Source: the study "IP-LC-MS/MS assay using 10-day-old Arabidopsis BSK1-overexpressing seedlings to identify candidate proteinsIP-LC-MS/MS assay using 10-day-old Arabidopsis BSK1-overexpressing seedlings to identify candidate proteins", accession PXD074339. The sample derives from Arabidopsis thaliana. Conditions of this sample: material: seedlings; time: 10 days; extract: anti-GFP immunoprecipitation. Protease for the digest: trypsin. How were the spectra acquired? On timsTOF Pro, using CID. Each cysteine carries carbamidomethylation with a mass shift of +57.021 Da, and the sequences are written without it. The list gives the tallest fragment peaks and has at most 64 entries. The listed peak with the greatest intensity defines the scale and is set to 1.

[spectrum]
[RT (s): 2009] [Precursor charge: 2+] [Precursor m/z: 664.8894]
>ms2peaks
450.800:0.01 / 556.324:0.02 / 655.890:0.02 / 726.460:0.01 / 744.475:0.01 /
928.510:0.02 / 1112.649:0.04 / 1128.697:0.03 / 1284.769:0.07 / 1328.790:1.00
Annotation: 655.890 -> parent-18^2+; 556.324 -> y9-17^2+; 928.510 -> b8; 726.460 -> y6-18; 744.475 -> y6
First choice: VTPMRTEIIIR
Confidence: 60%
Precursor neutral mass: 1327.764 Da